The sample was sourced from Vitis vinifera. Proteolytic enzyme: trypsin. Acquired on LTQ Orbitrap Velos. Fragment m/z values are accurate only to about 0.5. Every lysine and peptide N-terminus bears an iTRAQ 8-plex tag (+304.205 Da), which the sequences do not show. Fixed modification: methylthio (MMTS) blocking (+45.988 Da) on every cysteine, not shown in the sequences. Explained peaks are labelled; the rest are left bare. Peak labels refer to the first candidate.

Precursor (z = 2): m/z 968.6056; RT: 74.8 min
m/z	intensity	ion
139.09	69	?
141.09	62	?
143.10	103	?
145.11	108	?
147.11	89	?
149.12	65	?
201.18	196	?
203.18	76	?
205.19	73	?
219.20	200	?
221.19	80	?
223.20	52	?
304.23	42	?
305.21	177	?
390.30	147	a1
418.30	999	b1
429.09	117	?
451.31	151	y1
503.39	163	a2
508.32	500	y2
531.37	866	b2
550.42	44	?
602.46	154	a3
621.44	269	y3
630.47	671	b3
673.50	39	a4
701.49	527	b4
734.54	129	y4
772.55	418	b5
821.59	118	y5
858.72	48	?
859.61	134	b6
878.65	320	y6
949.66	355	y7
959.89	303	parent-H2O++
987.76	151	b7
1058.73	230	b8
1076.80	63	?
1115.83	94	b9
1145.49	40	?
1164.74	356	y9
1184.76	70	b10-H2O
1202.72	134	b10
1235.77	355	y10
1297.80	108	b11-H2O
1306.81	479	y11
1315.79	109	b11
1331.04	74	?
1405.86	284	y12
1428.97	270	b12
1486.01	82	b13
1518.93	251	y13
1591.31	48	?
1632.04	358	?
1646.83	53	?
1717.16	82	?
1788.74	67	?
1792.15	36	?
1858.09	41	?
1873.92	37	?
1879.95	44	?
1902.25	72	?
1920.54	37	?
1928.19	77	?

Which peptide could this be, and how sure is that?
1. LLVAASQAGSLIGK - secure

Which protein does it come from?
K Homology domain-containing protein (VITISV_007074, A5ASG9), residues 222 to 235 (shared; other genes: 4).

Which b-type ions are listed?
b1, b2, b3, b4, b5, b6, b7, b8, b9, b10, b11, b12 and b13.